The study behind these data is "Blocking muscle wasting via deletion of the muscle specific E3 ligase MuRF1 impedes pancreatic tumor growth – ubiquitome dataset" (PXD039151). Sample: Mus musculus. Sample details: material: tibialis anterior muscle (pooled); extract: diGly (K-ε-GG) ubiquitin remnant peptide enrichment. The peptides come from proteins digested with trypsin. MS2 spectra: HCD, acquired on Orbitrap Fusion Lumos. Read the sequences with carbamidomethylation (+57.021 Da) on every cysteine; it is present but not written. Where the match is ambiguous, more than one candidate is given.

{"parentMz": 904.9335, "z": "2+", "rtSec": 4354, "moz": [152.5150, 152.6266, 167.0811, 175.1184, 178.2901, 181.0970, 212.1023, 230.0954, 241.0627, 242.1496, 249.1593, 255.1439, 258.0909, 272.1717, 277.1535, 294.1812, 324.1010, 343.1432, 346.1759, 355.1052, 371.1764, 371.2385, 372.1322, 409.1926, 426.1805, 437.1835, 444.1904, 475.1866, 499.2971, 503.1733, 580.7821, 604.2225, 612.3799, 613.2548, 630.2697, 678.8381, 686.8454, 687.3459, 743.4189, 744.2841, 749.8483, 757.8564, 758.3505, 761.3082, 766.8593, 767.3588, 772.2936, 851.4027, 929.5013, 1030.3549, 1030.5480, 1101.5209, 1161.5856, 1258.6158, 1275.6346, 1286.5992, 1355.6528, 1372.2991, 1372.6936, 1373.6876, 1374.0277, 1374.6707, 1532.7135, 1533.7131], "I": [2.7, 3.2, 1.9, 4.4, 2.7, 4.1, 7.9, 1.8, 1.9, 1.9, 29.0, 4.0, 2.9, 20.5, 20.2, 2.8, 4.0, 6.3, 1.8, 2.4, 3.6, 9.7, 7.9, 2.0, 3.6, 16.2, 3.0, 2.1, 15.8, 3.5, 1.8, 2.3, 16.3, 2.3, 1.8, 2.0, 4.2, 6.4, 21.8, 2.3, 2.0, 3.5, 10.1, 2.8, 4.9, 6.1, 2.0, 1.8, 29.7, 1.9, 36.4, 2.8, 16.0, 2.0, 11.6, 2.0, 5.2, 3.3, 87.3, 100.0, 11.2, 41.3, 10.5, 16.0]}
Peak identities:
* 175.1184 = y1
* 212.1023 = int(PN)
* 230.0954 = int(CP-CO)
* 242.1496 = int(IQ)
* 249.1593 = a2
* 255.1439 = y2-NH3
* 258.0909 = int(CP)
* 272.1717 = y2
* 277.1535 = b2
* 324.1010 = int(YC)
* 343.1432 = int(PNM)
* 371.2385 = y3
* 372.1322 = int(CPN)
* 409.1926 = a3
* 437.1835 = b3
* 444.1904 = int(PNMT)
* 499.2971 = y4
* 503.1733 = int(CPNM)
* 612.3799 = y5
* 630.2697 = b5-H2O
* 686.8454 = y11^2+
* 687.3459 = y11^2+ isotope
* 743.4189 = y6
* 757.8564 = y12-H2O^2+
* 758.3505 = y12-NH3^2+
* 761.3082 = b6-H2O
* 766.8593 = y12^2+
* 767.3588 = y12^2+ isotope
* 929.5013 = y7
* 1030.5480 = y8
* 1161.5856 = y9
* 1275.6346 = y10
* 1355.6528 = y11-NH3
* 1372.6936 = y11
* 1373.6876 = y11 isotope
* 1532.7135 = y12
* 1533.7131 = y12 isotope
Assignment: IYCPNMTWMIQVPR
Match probability: 0.99
Mods: only the fixed ones; Formula: C81H125N21O20S3; Precursor error: -2.6 ppm; Intensity explained: 83%; Cleavages seen: 12 of 13; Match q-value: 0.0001; Organism: Mus musculus; Stretches of unproven order: I1-Y2